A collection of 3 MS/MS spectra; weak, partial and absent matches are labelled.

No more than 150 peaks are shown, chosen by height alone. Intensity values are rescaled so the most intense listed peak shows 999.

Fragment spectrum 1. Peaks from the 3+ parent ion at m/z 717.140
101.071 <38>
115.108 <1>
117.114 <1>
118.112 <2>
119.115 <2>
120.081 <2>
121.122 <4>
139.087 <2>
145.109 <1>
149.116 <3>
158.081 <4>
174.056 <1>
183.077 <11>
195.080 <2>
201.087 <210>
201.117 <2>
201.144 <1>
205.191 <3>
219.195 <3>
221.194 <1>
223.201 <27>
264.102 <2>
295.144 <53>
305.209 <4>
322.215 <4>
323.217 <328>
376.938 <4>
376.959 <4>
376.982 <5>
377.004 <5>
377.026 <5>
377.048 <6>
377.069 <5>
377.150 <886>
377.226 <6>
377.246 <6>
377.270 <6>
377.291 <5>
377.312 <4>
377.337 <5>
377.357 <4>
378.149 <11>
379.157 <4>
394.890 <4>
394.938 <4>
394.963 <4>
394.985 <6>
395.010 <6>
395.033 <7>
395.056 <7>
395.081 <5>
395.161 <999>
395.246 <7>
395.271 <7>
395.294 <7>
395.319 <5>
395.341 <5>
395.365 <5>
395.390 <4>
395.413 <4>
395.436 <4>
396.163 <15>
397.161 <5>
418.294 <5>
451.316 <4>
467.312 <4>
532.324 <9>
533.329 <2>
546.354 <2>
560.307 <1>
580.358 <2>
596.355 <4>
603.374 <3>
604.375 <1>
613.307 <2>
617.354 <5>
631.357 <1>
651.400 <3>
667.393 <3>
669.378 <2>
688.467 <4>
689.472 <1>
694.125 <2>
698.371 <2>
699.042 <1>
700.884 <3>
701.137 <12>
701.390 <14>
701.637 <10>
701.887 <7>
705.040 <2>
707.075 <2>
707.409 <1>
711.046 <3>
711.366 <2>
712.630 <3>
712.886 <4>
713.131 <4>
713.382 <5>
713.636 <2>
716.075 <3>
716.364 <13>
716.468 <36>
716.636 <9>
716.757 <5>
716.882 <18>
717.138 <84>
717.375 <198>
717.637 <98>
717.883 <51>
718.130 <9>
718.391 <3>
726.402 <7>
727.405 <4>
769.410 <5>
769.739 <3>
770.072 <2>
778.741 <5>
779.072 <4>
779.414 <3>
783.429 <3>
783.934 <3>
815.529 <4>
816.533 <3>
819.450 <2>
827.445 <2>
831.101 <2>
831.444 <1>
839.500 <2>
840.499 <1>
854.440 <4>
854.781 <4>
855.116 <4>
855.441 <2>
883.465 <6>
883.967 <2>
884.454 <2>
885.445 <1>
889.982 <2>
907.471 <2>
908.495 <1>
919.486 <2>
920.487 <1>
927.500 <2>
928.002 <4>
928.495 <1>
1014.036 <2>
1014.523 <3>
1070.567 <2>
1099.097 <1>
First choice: unknown

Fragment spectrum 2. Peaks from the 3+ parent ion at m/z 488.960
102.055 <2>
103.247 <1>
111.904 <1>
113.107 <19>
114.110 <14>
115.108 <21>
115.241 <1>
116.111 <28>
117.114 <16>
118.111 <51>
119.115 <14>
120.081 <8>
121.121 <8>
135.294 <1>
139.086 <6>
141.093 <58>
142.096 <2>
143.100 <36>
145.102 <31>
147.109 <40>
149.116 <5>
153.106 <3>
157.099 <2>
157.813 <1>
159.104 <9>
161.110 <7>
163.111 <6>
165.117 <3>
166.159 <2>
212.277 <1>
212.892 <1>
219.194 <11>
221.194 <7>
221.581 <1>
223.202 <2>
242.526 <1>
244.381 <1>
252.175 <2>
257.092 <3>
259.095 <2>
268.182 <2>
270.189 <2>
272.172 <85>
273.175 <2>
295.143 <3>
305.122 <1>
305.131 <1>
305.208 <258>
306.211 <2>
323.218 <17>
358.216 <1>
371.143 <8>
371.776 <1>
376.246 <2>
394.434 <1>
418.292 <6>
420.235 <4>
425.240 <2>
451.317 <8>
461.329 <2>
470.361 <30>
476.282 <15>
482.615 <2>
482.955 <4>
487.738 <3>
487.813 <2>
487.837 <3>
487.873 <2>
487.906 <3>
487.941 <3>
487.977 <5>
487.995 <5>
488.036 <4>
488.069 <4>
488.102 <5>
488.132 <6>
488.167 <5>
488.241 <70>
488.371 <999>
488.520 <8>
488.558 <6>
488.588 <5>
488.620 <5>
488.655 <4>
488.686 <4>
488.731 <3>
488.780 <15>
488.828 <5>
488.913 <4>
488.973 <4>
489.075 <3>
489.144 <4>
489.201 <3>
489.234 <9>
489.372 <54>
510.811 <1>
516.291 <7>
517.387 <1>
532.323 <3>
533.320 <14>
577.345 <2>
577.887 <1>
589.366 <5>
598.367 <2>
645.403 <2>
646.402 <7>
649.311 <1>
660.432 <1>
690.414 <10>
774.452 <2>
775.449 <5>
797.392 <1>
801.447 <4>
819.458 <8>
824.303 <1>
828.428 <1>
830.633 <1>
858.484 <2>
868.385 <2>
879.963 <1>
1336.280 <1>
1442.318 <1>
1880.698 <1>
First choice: [iTRAQ8plex]-DLLETISTLR, probability 0.90
Modified residues: an iTRAQ 8-plex tag on the N-terminus | Bonds covered: 6 of 9
Explained peaks: imm(E) 102.055; reporter 113.107; reporter 114.110; reporter 115.108; reporter 116.111; reporter 117.114; reporter 118.111; reporter 119.115; reporter 121.121; b1 420.235; y4 476.282; precursor-H2O+++ 482.955; b2 533.320; y5 589.366; b3 646.402; y6 690.414; b4 775.449; y7-H2O 801.447; y7 819.458; b5-H2O 858.484

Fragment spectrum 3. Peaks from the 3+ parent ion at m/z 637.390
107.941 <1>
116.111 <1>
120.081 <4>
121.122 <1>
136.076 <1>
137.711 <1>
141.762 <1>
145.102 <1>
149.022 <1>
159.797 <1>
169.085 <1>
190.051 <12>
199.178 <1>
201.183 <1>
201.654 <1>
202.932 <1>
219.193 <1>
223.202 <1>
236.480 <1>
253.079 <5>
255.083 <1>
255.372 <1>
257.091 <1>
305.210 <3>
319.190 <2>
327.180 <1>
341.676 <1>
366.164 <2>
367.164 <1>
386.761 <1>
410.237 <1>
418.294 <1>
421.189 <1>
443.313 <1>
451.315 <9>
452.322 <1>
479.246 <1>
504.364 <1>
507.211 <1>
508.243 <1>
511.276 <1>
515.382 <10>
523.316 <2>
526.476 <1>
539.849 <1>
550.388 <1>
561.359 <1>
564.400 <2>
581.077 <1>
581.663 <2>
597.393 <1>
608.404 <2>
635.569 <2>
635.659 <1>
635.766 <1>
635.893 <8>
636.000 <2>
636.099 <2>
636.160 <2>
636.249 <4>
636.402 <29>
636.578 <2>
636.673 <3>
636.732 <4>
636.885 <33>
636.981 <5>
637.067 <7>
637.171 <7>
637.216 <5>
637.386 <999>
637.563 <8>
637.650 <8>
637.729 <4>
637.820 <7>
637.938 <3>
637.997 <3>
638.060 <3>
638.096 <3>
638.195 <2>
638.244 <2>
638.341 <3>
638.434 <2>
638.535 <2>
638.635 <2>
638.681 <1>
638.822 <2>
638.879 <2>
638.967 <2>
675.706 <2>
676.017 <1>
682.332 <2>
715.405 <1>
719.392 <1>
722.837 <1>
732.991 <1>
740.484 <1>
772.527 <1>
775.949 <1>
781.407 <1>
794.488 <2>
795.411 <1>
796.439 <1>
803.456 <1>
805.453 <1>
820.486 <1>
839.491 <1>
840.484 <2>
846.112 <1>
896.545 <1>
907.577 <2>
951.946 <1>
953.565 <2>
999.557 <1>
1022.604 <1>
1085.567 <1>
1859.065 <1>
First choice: no peptide assigned

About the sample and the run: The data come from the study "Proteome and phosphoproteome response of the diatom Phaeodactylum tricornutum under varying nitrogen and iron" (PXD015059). The biological material was derived from Phaeodactylum tricornutum. Digestion of the proteins employed trypsin. These spectra were measured on LTQ Orbitrap Velos.